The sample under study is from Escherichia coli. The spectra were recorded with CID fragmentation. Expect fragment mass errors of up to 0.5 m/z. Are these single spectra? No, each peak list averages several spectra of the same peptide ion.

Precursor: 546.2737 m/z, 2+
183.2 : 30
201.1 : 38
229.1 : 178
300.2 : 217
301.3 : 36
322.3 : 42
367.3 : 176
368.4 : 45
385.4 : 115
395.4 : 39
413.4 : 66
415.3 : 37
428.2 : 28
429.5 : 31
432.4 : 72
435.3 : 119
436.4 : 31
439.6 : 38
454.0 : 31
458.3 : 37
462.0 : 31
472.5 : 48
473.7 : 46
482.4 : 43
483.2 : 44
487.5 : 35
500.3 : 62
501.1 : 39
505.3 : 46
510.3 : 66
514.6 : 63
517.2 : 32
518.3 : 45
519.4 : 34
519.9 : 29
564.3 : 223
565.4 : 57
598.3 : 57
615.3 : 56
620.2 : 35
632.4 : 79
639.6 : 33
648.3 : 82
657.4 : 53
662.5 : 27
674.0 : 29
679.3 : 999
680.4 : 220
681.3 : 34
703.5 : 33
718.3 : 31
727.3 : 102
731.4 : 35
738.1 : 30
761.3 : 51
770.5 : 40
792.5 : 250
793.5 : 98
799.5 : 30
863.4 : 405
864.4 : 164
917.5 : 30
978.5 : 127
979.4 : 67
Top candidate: IDALDELM(+15.99)R
Confidence in the match: near certain, 99%
Modifications: oxidation on M8 | Explained intensity: 64% | Backbone bonds with an ion: 8 of 8 | Protein: Chorismate synthase (aroC, P12008) | Species: Escherichia coli
Annotation:
183.2 : 30 unknown
201.1 : 38 a2
229.1 : 178 b2
300.2 : 217 b3
301.3 : 36 unknown
322.3 : 42 y2
367.3 : 176 unknown
368.4 : 45 unknown
385.4 : 115 unknown
395.4 : 39 unknown
413.4 : 66 b4
415.3 : 37 unknown
428.2 : 28 unknown
429.5 : 31 unknown
432.4 : 72 unknown
435.3 : 119 y3
436.4 : 31 y3 M+1
439.6 : 38 unknown
454.0 : 31 unknown
458.3 : 37 unknown
462.0 : 31 unknown
472.5 : 48 unknown
473.7 : 46 unknown
482.4 : 43 unknown
483.2 : 44 unknown
487.5 : 35 unknown
500.3 : 62 a5
501.1 : 39 unknown
505.3 : 46 unknown
510.3 : 66 b5-H2O
514.6 : 63 unknown
517.2 : 32 unknown
518.3 : 45 unknown
519.4 : 34 unknown
519.9 : 29 unknown
564.3 : 223 y4
565.4 : 57 y4 M+1
598.3 : 57 unknown
615.3 : 56 unknown
620.2 : 35 unknown
632.4 : 79 unknown
639.6 : 33 unknown
648.3 : 82 unknown
657.4 : 53 b6
662.5 : 27 unknown
674.0 : 29 unknown
679.3 : 999 y5
680.4 : 220 y5 M+1
681.3 : 34 unknown
703.5 : 33 unknown
718.3 : 31 unknown
727.3 : 102 unknown
731.4 : 35 unknown
738.1 : 30 unknown
761.3 : 51 unknown
770.5 : 40 b7
792.5 : 250 y6
793.5 : 98 y6 M+1
799.5 : 30 unknown
863.4 : 405 y7
864.4 : 164 y7 M+1
917.5 : 30 b8
978.5 : 127 y8
979.4 : 67 y8 M+1